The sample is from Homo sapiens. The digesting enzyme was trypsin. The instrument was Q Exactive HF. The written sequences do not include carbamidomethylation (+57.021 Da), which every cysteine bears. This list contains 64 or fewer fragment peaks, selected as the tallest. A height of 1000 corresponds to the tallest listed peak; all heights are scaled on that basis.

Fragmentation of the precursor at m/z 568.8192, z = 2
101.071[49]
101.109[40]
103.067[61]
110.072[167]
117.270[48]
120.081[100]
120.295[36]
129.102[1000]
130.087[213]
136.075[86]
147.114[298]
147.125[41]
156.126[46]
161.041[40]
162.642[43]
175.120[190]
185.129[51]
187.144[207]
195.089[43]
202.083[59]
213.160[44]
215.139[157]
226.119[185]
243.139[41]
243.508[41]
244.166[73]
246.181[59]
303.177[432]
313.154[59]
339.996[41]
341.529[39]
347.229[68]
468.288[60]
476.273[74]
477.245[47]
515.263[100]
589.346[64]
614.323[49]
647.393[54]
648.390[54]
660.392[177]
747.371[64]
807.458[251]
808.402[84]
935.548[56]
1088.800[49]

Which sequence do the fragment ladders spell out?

The precursor, m/z 568.8192 with charge state 2+, has neutral mass 1135.624 Da.

The y series is read from the C-terminus and starts from water plus a proton (19.018):
y1 147.114: +128.096 = K
y2 246.181: +99.067 = V
y3 347.229: +101.048 = T
y4 476.273: +129.044 = E
y5 589.346: +113.073 = L/I
y6 660.392: +71.046 = A
y7 807.458: +147.066 = F
y8 935.548: +128.090 = K
Last y ion to MH+: 201.08 = tentatively N + S, order unknown

b series read N-terminus first; origin at a proton (1.007):
b2 202.083: +201.076 = tentatively N + S, order unknown
b4 477.245: +275.162 = tentatively F + K, order unknown

The steps fix {201.076}KFALETVK, where a mass stands for residues that they leave open. Mass does not tell L from I, so L stands for either.

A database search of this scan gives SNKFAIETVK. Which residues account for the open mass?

SN accounts for the 201.076 gap (calc. 201.075).
Calculated mass 1135.624 Da; observed 1135.624 Da.

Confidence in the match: 0.99
Peak labels:
m/z 147.114: y(1)
m/z 246.181: y(2)
m/z 347.229: y(3)
m/z 476.273: y(4)
m/z 589.346: y(5)
m/z 660.392: y(6)
m/z 807.458: y(7)
m/z 935.548: y(8)
m/z 468.288: y(8)^2+
m/z 202.083: b(2)
m/z 477.245: b(4)
m/z 129.102: y(1)-H2O
m/z 130.087: y(1)-NH3
m/z 313.154: b(3)-NH3
m/z 120.081: imm F